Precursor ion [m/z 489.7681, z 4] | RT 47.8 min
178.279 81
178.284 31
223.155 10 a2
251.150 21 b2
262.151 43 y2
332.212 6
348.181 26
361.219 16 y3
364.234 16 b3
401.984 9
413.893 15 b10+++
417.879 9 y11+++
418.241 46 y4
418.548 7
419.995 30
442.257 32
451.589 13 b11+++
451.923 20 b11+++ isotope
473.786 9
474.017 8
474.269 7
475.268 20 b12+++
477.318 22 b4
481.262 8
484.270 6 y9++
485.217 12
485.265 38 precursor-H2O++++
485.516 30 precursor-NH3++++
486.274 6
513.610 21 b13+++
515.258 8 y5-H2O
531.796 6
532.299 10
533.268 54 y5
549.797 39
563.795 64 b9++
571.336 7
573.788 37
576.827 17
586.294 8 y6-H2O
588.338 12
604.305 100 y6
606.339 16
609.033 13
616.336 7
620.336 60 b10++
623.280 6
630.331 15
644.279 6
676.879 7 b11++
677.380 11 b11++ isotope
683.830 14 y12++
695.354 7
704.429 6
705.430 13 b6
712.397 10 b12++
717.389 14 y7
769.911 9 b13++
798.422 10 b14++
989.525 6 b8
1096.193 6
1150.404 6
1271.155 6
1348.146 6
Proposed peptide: HLLLLDM(ox)HHIIADGVSR
Probability: 55%
Next best: HLLLIDM(ox)HHIIADGVSR, 45%

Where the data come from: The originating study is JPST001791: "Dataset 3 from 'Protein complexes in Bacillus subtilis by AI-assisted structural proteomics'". Sample from Bacillus subtilis subsp. subtilis str. 168. Recorded for this sample: strain: 168; material: cells, soluble proteome; treatment: in-cell crosslinking with DSSO; extract: crosslinked peptides enriched by cation exchange and size exclusion chromatography. The digesting enzyme was trypsin. MS/MS acquired on Orbitrap Fusion Lumos.